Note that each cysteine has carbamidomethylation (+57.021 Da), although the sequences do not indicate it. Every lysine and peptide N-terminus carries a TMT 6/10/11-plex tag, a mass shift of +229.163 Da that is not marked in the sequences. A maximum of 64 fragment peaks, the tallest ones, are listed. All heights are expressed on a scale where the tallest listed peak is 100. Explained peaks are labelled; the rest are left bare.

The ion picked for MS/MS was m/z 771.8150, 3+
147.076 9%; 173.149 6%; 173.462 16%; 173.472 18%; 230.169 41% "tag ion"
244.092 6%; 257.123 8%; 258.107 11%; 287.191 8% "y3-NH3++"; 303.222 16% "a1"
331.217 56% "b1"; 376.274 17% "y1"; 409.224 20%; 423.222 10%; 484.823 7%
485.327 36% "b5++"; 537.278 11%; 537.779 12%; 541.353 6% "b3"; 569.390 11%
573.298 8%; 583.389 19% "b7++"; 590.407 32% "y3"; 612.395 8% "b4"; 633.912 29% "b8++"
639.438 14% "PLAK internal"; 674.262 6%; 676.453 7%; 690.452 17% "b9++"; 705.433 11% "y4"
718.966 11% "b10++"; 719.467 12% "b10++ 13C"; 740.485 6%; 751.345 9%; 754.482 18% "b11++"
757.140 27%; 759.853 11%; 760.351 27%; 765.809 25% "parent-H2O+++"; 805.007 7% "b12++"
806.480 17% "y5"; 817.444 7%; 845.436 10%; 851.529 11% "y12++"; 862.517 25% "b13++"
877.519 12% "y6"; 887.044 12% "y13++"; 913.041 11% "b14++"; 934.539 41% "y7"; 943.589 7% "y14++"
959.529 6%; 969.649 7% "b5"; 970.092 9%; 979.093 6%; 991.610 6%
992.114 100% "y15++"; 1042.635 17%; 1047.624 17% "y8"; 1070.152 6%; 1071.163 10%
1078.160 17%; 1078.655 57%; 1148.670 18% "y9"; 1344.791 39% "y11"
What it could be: {"TPLAKPVTLGATDTLK": "99%"}
Molecular formula: C97[13C]12H188N21[15N]3O29
Monoisotopic mass: 2312.4288 Da
Explained intensity: 64%
Cleavages seen: 14 of 15

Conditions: organism=Thermochaetoides thermophila. Protease used: trypsin. These are HCD spectra acquired on Q Exactive Plus.